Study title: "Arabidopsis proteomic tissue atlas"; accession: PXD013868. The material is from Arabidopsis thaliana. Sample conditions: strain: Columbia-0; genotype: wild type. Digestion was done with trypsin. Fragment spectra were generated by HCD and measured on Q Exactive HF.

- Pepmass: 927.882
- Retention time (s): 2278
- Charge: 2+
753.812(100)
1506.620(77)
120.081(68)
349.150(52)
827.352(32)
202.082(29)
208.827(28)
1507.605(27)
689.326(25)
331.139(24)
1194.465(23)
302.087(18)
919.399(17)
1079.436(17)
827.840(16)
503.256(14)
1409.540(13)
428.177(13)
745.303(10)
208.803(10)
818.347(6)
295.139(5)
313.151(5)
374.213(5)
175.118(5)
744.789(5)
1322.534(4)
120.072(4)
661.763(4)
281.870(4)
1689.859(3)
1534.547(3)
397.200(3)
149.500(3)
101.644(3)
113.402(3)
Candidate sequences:
1. NSFPSQDC(+57.02)TEGEEQAR (99%)
Chemical formula: C73H111N23O32S; Calculated monoisotopic mass: 1853.7486 Da; Share of listed intensity explained: 81%; Backbone bonds with an ion: 11 of 15; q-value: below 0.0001; Order taken from the database: N1-S2, T9-E10, G11-E12, Q14-A15
Interpreted peaks: 175.118 y1, 374.213 y3, 503.256 y4, 689.326 y6, 919.399 y8, 1079.436 y9, 1194.465 y10, 1322.534 y11, 661.763 y11^2+, 1409.540 y12, 1506.620 y13, 753.812 y13^2+, 827.352 y14^2+, 202.082 b2, 349.150 b3, 745.303 y13-NH3^2+, 818.347 y14-H2O^2+, 331.139 b3-H2O, 295.139 int(PSQ-H2O), 313.151 int(PSQ), 428.177 int(PSQD), 120.081 imm. F